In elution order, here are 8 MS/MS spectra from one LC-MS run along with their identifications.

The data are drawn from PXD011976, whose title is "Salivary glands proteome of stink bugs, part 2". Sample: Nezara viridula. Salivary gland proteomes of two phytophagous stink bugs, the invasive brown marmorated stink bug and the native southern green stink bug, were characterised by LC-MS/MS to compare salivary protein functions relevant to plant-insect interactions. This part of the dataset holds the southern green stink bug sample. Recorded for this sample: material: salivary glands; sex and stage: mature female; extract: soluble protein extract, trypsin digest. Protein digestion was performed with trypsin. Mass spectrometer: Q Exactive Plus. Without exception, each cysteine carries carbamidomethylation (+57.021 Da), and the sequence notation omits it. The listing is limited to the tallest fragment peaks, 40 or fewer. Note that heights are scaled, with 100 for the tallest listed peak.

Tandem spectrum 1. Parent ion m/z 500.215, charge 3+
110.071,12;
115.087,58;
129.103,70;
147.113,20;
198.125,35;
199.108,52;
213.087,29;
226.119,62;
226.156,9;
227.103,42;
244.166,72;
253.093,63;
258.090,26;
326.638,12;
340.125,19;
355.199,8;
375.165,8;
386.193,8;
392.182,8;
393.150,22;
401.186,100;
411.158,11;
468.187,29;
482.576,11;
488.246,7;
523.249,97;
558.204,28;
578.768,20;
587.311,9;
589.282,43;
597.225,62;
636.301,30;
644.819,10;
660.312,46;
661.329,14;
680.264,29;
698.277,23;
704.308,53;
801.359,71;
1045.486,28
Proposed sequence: DHSAGETPDSEEPK, 99%
Molecular formula: C60H91N17O28; Bonds covered: 10 of 13; From protein: C2H2-type domain-containing protein (NEZAVI_LOCUS14998, A0A9P0HS86); Observed mass: 1497.623 Da
Identified fragments:
110.071,12 = immonium H;
115.087,58 = ?;
129.103,70 = y1-H2O;
147.113,20 = y1;
198.125,35 = ?;
199.108,52 = internal-TP;
213.087,29 = internal-PD;
226.119,62 = ?;
226.156,9 = y2-H2O;
227.103,42 = internal-EP;
244.166,72 = y2;
253.093,63 = b2;
258.090,26 = ?;
326.638,12 = ?;
340.125,19 = b3;
355.199,8 = y3-H2O;
375.165,8 = ?;
386.193,8 = ?;
392.182,8 = y7-H2O++;
393.150,22 = b4-H2O;
401.186,100 = y7++;
411.158,11 = b4;
468.187,29 = b5;
482.576,11 = ?;
488.246,7 = ?;
523.249,97 = ?;
558.204,28 = internal-PDSEE;
578.768,20 = ?;
587.311,9 = ?;
589.282,43 = y5;
597.225,62 = b6;
636.301,30 = ?;
644.819,10 = ?;
660.312,46 = ?;
661.329,14 = ?;
680.264,29 = b7-H2O;
698.277,23 = b7;
704.308,53 = y6;
801.359,71 = y7;
1045.486,28 = ?

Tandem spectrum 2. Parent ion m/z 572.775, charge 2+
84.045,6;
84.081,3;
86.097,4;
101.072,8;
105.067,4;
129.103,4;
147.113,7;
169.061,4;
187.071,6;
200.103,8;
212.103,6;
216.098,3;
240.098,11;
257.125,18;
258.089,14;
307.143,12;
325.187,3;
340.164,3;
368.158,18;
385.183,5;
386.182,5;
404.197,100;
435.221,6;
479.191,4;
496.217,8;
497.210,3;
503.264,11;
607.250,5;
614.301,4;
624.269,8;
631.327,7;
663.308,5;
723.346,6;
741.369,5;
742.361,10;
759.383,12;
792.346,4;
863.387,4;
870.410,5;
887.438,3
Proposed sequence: EGAQQQVPCK, 99%
Molecular formula: C46H77N15O17S; Bonds covered: 8 of 9; From protein: TAR DNA-binding protein 43 (NEZAVI_LOCUS9716, A0A9P0HES0); Observed mass: 1143.535 Da
Identified fragments:
84.045,6 = immonium E-H2O;
84.081,3 = immonium K-NH3;
86.097,4 = ?;
101.072,8 = immonium Q;
105.067,4 = ?;
129.103,4 = y1-H2O;
147.113,7 = y1;
169.061,4 = b2-H2O;
187.071,6 = b2;
200.103,8 = internal-AQ;
212.103,6 = ?;
216.098,3 = ?;
240.098,11 = b3-H2O;
257.125,18 = internal-QQ;
258.089,14 = internal-PC;
307.143,12 = y2;
325.187,3 = internal-QVP;
340.164,3 = ?;
368.158,18 = b4-H2O;
385.183,5 = internal-QQQ;
386.182,5 = ?;
404.197,100 = y3;
435.221,6 = ?;
479.191,4 = ?;
496.217,8 = b5-H2O;
497.210,3 = ?;
503.264,11 = y4;
607.250,5 = ?;
614.301,4 = y5-NH3;
624.269,8 = b6-H2O;
631.327,7 = y5;
663.308,5 = ?;
723.346,6 = b7-H2O;
741.369,5 = ?;
742.361,10 = y6-NH3;
759.383,12 = y6;
792.346,4 = ?;
863.387,4 = ?;
870.410,5 = y7-NH3;
887.438,3 = y7

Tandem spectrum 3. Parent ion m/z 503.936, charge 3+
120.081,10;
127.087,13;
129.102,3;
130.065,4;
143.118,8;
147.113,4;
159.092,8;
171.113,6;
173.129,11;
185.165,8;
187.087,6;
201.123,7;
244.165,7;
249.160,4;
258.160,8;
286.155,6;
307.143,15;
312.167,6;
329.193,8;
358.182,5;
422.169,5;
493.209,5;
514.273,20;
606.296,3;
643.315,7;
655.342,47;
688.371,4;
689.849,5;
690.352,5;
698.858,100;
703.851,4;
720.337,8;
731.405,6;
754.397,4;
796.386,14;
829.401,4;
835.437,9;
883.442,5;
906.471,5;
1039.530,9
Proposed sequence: ISGGRPIWEGGAPGR, 99%
Molecular formula: C66H104N22O19; Bonds covered: 7 of 14; Observed mass: 1508.786 Da
Identified fragments:
120.081,10 = ?;
127.087,13 = ?;
129.102,3 = ?;
130.065,4 = ?;
143.118,8 = ?;
147.113,4 = ?;
159.092,8 = immonium W;
171.113,6 = ?;
173.129,11 = a2;
185.165,8 = ?;
187.087,6 = ?;
201.123,7 = b2;
244.165,7 = ?;
249.160,4 = ?;
258.160,8 = ?;
286.155,6 = ?;
307.143,15 = ?;
312.167,6 = y3-NH3;
329.193,8 = y3;
358.182,5 = internal-SGGR;
422.169,5 = ?;
493.209,5 = ?;
514.273,20 = y6;
606.296,3 = ?;
643.315,7 = y7;
655.342,47 = y13++;
688.371,4 = ?;
689.849,5 = y14-H2O++;
690.352,5 = y14-H2O++ M+1;
698.858,100 = y14++;
703.851,4 = ?;
720.337,8 = ?;
731.405,6 = ?;
754.397,4 = ?;
796.386,14 = ?;
829.401,4 = y8;
835.437,9 = ?;
883.442,5 = ?;
906.471,5 = ?;
1039.530,9 = y10

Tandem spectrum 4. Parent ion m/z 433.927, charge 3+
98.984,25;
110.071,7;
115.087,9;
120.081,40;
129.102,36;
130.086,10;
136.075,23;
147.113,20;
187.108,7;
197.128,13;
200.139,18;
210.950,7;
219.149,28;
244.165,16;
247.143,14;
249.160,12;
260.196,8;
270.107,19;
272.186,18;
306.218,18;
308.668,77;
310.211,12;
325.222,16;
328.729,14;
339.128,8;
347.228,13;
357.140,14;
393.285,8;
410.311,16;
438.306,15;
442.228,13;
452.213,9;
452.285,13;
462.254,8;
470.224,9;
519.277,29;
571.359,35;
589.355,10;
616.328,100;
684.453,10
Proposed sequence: FVKPVLPGDSLK, 99%
Molecular formula: C62H102N14O16; Bonds covered: 8 of 11; From protein: Peroxisomal multifunctional enzyme type 2 (NEZAVI_LOCUS13019, A0A9P0MRM3); Observed mass: 1298.759 Da
Identified fragments:
98.984,25 = ?;
110.071,7 = ?;
115.087,9 = ?;
120.081,40 = immonium F;
129.102,36 = y1-H2O;
130.086,10 = y1-NH3;
136.075,23 = ?;
147.113,20 = y1;
187.108,7 = ?;
197.128,13 = internal-PV;
200.139,18 = ?;
210.950,7 = ?;
219.149,28 = a2;
244.165,16 = ?;
247.143,14 = b2;
249.160,12 = ?;
260.196,8 = y2;
270.107,19 = internal-PGD;
272.186,18 = ?;
306.218,18 = ?;
308.668,77 = y6++;
310.211,12 = internal-PVL;
325.222,16 = internal-VKP;
328.729,14 = ?;
339.128,8 = ?;
347.228,13 = y3;
357.140,14 = internal-PGDS;
393.285,8 = ?;
410.311,16 = ?;
438.306,15 = internal-KPVL;
442.228,13 = ?;
452.213,9 = ?;
452.285,13 = ?;
462.254,8 = y4;
470.224,9 = internal-PGDSL;
519.277,29 = y5;
571.359,35 = b5;
589.355,10 = ?;
616.328,100 = y6;
684.453,10 = ?

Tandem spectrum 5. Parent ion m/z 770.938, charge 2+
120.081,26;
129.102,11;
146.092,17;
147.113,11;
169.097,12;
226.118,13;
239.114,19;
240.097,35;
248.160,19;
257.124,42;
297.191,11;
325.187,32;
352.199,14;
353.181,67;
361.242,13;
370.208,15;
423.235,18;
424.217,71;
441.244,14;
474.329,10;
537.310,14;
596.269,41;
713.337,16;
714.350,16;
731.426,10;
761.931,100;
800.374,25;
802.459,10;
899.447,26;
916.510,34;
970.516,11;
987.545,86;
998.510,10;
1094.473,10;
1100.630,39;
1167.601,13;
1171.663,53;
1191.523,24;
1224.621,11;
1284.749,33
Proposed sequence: QQIAIANAQELITK, 99%
Molecular formula: C67H117N19O22; Bonds covered: 11 of 13; From protein: Mitochondrial import inner membrane translocase subunit (NEZAVI_LOCUS14148, A0A9P0HNS6); Observed mass: 1539.861 Da
Identified fragments:
120.081,26 = ?;
129.102,11 = y1-H2O;
146.092,17 = ?;
147.113,11 = y1;
169.097,12 = ?;
226.118,13 = ?;
239.114,19 = b2-H2O;
240.097,35 = b2-NH3;
248.160,19 = y2;
257.124,42 = b2;
297.191,11 = ?;
325.187,32 = ?;
352.199,14 = b3-H2O;
353.181,67 = b3-NH3;
361.242,13 = y3;
370.208,15 = b3;
423.235,18 = b4-H2O;
424.217,71 = b4-NH3;
441.244,14 = b4;
474.329,10 = y4;
537.310,14 = ?;
596.269,41 = ?;
713.337,16 = ?;
714.350,16 = ?;
731.426,10 = y6;
761.931,100 = p-H2O++;
800.374,25 = ?;
802.459,10 = y7;
899.447,26 = ?;
916.510,34 = y8;
970.516,11 = y9-NH3;
987.545,86 = y9;
998.510,10 = ?;
1094.473,10 = ?;
1100.630,39 = y10;
1167.601,13 = ?;
1171.663,53 = y11;
1191.523,24 = ?;
1224.621,11 = ?;
1284.749,33 = y12

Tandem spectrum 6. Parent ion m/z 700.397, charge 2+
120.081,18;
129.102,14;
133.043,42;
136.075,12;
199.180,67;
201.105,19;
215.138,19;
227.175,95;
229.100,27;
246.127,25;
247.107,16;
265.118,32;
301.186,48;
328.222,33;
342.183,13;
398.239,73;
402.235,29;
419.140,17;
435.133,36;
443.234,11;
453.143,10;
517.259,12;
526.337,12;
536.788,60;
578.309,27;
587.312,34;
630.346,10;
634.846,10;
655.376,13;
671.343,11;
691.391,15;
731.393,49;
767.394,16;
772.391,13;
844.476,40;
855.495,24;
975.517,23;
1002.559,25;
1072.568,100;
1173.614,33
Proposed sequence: ILTPMITLDTPGK, 99%
Molecular formula: C63H110N14O19S; Bonds covered: 9 of 12; From protein: VOC domain-containing protein (NEZAVI_LOCUS11840, A0A9P0HK39); Observed mass: 1398.779 Da
Identified fragments:
120.081,18 = ?;
129.102,14 = y1-H2O;
133.043,42 = ?;
136.075,12 = ?;
199.180,67 = a2;
201.105,19 = internal-PM-CO;
215.138,19 = internal-LT;
227.175,95 = b2;
229.100,27 = internal-PM;
246.127,25 = ?;
247.107,16 = ?;
265.118,32 = ?;
301.186,48 = y3;
328.222,33 = b3;
342.183,13 = internal-PMI;
398.239,73 = ?;
402.235,29 = y4;
419.140,17 = ?;
435.133,36 = ?;
443.234,11 = internal-LTPM;
453.143,10 = ?;
517.259,12 = y5;
526.337,12 = ?;
536.788,60 = y10++;
578.309,27 = y11-H2O++;
587.312,34 = y11++;
630.346,10 = y6;
634.846,10 = y12-H2O++;
655.376,13 = ?;
671.343,11 = internal-PMITLD;
691.391,15 = p-H2O++;
731.393,49 = y7;
767.394,16 = ?;
772.391,13 = ?;
844.476,40 = y8;
855.495,24 = ?;
975.517,23 = y9;
1002.559,25 = ?;
1072.568,100 = y10;
1173.614,33 = y11
Probably mixed in: EYCITSDDIFSLEKPPGK (3+), giving y4 398.239, b3 453.143, y5 526.337, y6 655.376, y8 855.495, y9 1002.559

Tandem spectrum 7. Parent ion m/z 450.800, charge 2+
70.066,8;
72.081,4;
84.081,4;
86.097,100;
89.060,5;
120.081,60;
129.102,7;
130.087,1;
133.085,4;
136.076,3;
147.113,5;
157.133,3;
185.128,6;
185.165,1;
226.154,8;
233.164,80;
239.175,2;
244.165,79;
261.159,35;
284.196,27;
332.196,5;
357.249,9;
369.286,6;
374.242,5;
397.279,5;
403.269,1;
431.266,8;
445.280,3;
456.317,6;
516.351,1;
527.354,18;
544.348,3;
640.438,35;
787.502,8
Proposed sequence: LFLAVIPK, 99%
Molecular formula: C46H77N9O9; Bonds covered: 7 of 7; From protein: S-methyl-5'-thioadenosine phosphorylase (NEZAVI_LOCUS1058, A0A9P0H1H2); Observed mass: 899.585 Da
Identified fragments:
70.066,8 = immonium P;
72.081,4 = immonium V;
84.081,4 = immonium K-NH3;
86.097,100 = immonium L/I;
89.060,5 = ?;
120.081,60 = immonium F;
129.102,7 = y1-H2O;
130.087,1 = y1-NH3;
133.085,4 = ?;
136.076,3 = ?;
147.113,5 = y1;
157.133,3 = internal-LA-CO;
185.128,6 = internal-LA;
185.165,1 = ?;
226.154,8 = y2-H2O;
233.164,80 = a2;
239.175,2 = ?;
244.165,79 = y2;
261.159,35 = b2;
284.196,27 = internal-LAV;
332.196,5 = internal-FLA;
357.249,9 = y3;
369.286,6 = ?;
374.242,5 = b3;
397.279,5 = internal-LAVI;
403.269,1 = ?;
431.266,8 = internal-FLAV;
445.280,3 = b4;
456.317,6 = y4;
516.351,1 = a5;
527.354,18 = y5;
544.348,3 = b5;
640.438,35 = y6;
787.502,8 = y7

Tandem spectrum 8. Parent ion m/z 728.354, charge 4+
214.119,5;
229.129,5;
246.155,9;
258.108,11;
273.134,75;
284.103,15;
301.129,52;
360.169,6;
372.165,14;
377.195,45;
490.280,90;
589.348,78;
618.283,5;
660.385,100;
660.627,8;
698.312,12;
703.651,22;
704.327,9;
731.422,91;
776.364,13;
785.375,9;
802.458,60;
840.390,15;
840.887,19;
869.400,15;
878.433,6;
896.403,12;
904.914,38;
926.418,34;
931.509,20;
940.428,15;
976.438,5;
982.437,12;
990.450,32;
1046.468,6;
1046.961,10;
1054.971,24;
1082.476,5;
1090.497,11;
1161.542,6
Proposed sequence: NWADATTNLHHISAGFDQEAAAVLMAR, 90%
Molecular formula: C126H192N38O40S; Bonds covered: 11 of 26; From protein: Protein transport protein SEC23 (NEZAVI_LOCUS3191, A0A9P0E633); Observed mass: 2909.387 Da
Identified fragments:
214.119,5 = internal-AAA;
229.129,5 = y2-NH3;
246.155,9 = y2;
258.108,11 = internal-QE;
273.134,75 = a2;
284.103,15 = b2-NH3;
301.129,52 = b2;
360.169,6 = y3-NH3;
372.165,14 = b3;
377.195,45 = y3;
490.280,90 = y4;
589.348,78 = y5;
618.283,5 = ?;
660.385,100 = y6;
660.627,8 = ?;
698.312,12 = ?;
703.651,22 = b19+++;
704.327,9 = ?;
731.422,91 = y7;
776.364,13 = ?;
785.375,9 = ?;
802.458,60 = y8;
840.390,15 = ?;
840.887,19 = ?;
869.400,15 = ?;
878.433,6 = ?;
896.403,12 = ?;
904.914,38 = ?;
926.418,34 = b17++;
931.509,20 = y9;
940.428,15 = ?;
976.438,5 = ?;
982.437,12 = ?;
990.450,32 = b18++;
1046.468,6 = b19-NH3++;
1046.961,10 = b19-NH3++ M+1;
1054.971,24 = b19++;
1082.476,5 = ?;
1090.497,11 = b20++;
1161.542,6 = ?